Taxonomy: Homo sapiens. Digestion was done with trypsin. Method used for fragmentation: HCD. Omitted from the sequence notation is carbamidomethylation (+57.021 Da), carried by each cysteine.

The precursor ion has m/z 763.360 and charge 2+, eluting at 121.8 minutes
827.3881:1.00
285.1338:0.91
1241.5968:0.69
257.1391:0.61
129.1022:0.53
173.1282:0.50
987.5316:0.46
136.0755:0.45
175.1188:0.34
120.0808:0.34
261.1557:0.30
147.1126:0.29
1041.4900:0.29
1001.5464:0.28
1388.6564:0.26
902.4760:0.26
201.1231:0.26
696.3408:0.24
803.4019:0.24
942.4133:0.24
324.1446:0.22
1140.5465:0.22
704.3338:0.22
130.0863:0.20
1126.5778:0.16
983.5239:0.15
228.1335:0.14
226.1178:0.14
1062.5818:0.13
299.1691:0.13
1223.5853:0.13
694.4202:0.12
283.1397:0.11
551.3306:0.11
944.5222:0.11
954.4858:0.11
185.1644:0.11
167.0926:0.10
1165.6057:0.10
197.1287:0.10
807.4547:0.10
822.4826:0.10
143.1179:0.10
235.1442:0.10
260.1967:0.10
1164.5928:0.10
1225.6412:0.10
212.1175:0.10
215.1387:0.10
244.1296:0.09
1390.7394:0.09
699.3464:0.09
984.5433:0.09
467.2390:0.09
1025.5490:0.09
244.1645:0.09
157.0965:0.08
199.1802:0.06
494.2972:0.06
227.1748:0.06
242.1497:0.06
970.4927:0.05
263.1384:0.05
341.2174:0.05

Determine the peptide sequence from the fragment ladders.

For the precursor at m/z 763.360 in charge state 2+, the neutral mass is 1524.705 Da.

In the y series, reading runs from the C-terminus and begins at water plus a proton (19.018):
y1 175.1188: +156.1010 = R
y ion 696.3408: +521.2220 = a gap of unknown composition
y ion 827.3881: +131.0473 = M
y ion 942.4133: +115.0252 = D
y ion 1041.4900: +99.0767 = V
y ion 1140.5465: +99.0565 = V
y ion 1241.5968: +101.0503 = T
y ion 1388.6564: +147.0596 = F
Intact peptide (MH+) less the final y ion: 137.06 = H

b series, read from the N-terminus, beginning at a proton (1.007):
b2 285.1338: +284.1265 = a gap, perhaps F + H
b ion 699.3464: +414.2126 = a gap of unknown composition

So far the sequence reads HFTVVDM[521.2220]R, with masses in place of the unread parts.

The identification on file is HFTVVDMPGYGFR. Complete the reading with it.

Gap 521.2220 -> PGYGF (521.227)
The peptide's calculated mass is 1524.718 Da.

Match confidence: 0.90
Identified fragments: 175.1188 y1 +R; 696.3408 y6; 827.3881 y7 +M; 942.4133 y8 +D; 1041.4900 y9 +V; 1140.5465 y10 +V; 1241.5968 y11 +T; 1388.6564 y12 +F; 285.1338 b2 +HF; 699.3464 b6; 1223.5853 y11-H2O; 467.2390 b4-H2O; 257.1391 a2; 173.1282 internal-TV-CO; 201.1231 internal-TV; 120.0808 immonium F; 136.0755 immonium Y